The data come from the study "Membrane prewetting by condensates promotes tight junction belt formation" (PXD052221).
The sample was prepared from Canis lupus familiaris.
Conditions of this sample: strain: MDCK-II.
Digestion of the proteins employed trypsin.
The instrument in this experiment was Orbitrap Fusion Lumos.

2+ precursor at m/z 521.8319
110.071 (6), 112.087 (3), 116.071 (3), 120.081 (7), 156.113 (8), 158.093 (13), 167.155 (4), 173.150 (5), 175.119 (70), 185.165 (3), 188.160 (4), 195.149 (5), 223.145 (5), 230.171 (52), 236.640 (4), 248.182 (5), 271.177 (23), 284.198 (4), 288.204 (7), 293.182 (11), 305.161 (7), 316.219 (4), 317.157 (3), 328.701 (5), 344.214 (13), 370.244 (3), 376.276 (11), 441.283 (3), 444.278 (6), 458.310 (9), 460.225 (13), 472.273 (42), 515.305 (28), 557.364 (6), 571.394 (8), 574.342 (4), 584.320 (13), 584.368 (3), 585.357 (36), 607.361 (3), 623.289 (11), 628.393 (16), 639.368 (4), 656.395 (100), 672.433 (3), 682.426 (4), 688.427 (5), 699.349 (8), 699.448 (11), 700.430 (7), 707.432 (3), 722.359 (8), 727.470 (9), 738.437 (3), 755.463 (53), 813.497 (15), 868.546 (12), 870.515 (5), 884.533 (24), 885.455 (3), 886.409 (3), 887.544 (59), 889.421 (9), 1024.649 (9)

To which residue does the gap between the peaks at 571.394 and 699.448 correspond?
They sit 128.054 apart, and that matches glutamine (Q) (residue mass 128.059).

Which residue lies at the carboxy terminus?
It is arginine (R).

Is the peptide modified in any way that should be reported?
Yes, the peptide has a TMT 6/10/11-plex tag on the N-terminus.

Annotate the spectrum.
{"imm. R-NH3": 112.087, "y(1)-NH3": 158.093, "y(1)": 175.119, "intact tag": 230.171, "y(2)-NH3": 271.177, "LAV internal": 284.198, "y(2)": 288.204, "a(1)": 316.219, "b(1)": 344.214, "y(3)-NH3": 370.244, "y(4)-NH3": 441.283, "a(2)": 444.278, "y(4)": 458.310, "b(2)": 472.273, "a(3)": 557.364, "y(5)": 571.394, "b(3)": 585.357, "b(4)-NH3": 639.368, "b(4)": 656.395, "y(6)-NH3": 682.426, "y(6)": 699.448, "a(5)": 727.470, "b(5)-NH3": 738.437, "b(5)": 755.463, "b(6)": 868.546}

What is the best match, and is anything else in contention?
[TMT6plex]-NQLAVLR
Match confidence: 99%
Other contenders: none in contention